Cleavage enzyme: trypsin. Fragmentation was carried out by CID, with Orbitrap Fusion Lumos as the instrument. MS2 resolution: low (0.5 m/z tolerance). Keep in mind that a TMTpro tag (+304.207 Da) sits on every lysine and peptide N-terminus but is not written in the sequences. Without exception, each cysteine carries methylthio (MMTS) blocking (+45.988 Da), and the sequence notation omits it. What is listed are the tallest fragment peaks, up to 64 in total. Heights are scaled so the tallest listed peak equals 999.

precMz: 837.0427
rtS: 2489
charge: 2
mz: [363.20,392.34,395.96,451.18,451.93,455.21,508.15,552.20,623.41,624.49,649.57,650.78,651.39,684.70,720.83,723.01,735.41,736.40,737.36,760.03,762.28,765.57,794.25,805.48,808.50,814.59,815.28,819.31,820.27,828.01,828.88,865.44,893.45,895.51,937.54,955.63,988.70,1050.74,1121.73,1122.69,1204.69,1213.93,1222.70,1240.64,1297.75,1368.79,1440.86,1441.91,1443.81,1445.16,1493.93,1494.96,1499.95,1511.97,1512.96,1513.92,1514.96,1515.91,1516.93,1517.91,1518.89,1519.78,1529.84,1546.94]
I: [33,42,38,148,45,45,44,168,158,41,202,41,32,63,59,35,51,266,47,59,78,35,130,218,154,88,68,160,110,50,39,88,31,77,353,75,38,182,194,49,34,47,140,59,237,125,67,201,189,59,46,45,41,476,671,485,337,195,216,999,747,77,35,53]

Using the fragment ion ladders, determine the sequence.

Precursor at m/z 837.0427 and 2+, hence neutral mass 1672.071 Da.

Reading from the C-terminal end, the y series starts at water plus a proton (19.018):
y1 451.18: +432.16 = K(+304.21)
y2 552.20: +101.02 = T
y3 623.41: +71.21 = A
y4 736.40: +112.99 = L/I
y5 865.44: +129.04 = E
y6 1297.75: +432.31 = K(+304.21)
Gap between the last y ion and the whole peptide (MH+): 375.33 = A with the terminal +304.21

The b ladder begins at 1.007 (a proton) and is read from the N-terminus:
b2 808.50: +807.49 = a mass that would fit A + K(+304.21), after taking off the terminal +304.21
b3 937.54: +129.04 = E
b4 1050.74: +113.20 = L/I
b5 1121.73: +70.99 = A
b6 1222.70: +100.97 = T
Subtract the last b ion from the whole peptide (MH+, less water): 432.37 = K(+304.21)

We match the spectrum to AKELATK, calculated mass 1672.070 Da. The ladders do not distinguish L from I.

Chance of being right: 0.99
Assigned peaks: 937.54: b3 | 736.40: y4 | 1297.75: y6 | 649.57: y6 2+ | 1121.73: b5 | 1050.74: b4 | 552.20: y2 | 623.41: y3 | 808.50: b2 | 451.18: y1 | 1222.70: b6 | 865.44: y5 | 828.01: p-H2O 2+ | 1122.69: b5 isotope | 737.36: y4 isotope | 624.49: y3 isotope | 1204.69: b6-H2O